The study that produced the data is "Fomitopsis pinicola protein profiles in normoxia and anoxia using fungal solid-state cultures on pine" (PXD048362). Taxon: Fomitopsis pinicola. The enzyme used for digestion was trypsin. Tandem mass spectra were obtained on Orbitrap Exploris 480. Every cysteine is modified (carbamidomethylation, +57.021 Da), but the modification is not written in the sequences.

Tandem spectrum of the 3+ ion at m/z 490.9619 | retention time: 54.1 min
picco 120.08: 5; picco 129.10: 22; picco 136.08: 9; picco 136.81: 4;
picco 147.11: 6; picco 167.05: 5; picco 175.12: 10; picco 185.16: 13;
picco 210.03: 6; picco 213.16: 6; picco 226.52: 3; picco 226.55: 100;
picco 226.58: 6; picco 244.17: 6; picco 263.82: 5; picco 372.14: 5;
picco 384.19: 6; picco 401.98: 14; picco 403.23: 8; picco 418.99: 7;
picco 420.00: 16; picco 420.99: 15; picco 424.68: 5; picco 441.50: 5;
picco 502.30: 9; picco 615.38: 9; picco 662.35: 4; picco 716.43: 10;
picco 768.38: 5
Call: LKM(+15.99)LGVPTLVVER - fairly high
Chemical formula: C66H119N17O18S; Calculated mass: 1469.8640 Da; Error: -0.1 ppm; Matched intensity: 14%; Cleavages seen: 5 of 12; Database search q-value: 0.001; Observed mass: 1469.864 Da; Order not fixed by the main ion series: L1-L4, G5-P7, L9-V10, V11-E12
Ions assigned:
| m/z | ion |
|---|---|
| 175.12 | y(1) |
| 403.23 | y(3) |
| 502.30 | b(4) |
| 615.38 | y(5) |
| 716.43 | y(6) |